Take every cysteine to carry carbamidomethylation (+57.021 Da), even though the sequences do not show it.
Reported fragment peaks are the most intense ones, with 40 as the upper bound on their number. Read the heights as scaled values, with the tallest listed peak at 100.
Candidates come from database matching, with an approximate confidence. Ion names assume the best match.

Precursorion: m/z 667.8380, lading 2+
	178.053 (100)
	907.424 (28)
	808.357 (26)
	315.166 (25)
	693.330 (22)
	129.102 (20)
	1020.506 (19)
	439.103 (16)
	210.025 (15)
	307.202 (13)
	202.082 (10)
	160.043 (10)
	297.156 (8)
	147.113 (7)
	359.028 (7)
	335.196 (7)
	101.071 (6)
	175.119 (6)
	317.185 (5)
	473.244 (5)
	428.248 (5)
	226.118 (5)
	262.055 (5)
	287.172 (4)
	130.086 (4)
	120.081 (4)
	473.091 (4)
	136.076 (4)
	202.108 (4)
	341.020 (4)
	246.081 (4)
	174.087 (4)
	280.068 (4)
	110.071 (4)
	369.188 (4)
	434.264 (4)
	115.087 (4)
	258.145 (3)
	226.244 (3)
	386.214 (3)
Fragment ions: 136.076 -> imm Y, 174.087 -> a2, 175.119 -> y1, 202.082 -> b2, 287.172 -> a3, 297.156 -> b3-H2O, 315.166 -> b3, 369.188 -> y3-NH3, 386.214 -> y3, 428.248 -> b4, 473.244 -> y4, 693.330 -> y6, 808.357 -> y7, 907.424 -> y8, 1020.506 -> y9
Best match: NSLLVDGYSPNR
Confidence in the match: 0.99
Could also be: -
Modified residues: none; Elemental formula: C57H91N17O20; Monoisotopic mass: 1333.6626 Da; Mass error: -0.9 ppm; Matched intensity: 40%; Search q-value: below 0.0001; Measured neutral mass: 1333.661 Da; Order not shown by the fragments: N1-S2, G7-Y8, P10-N11

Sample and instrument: Protease used: trypsin. Measurements were performed with Orbitrap Exploris 480 as the instrument.